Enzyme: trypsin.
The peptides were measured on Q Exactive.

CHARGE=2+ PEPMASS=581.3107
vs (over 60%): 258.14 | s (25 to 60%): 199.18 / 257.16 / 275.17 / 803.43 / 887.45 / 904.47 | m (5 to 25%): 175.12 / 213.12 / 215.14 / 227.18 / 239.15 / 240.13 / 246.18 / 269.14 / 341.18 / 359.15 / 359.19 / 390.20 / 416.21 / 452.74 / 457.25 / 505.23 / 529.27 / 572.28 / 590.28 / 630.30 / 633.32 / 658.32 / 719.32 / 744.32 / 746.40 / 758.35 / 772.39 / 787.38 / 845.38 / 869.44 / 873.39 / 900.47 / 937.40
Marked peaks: 215.14 [int. LT]; 240.13 [b(3)-H2O]; 257.16 [y(2)-H2O]; 258.14 [b(3)]; 275.17 [y(2)]; 341.18 [b(4)-H2O]; 359.15 [int. KDD]; 359.19 [b(4)]; 390.20 [y(3)]; 416.21 [b(5)]; 452.74 [y(8)++]; 505.23 [y(4)]; 529.27 [y(10)-NH3++]; 633.32 [y(5)]; 746.40 [y(6)]; 803.43 [y(7)]; 869.44 [b(9)-H2O]; 887.45 [b(9)]; 904.47 [y(8)]
Top candidate: SGLTGLKDDQK (prob. 99%)
PTMs: none
Formula: C48H84N14O19
Precursor error: +2.7 ppm
Matched intensity: 63%
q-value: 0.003
Observed mass: 1160.607 Da
Order not shown by the fragments: S1-L3, Q10-K11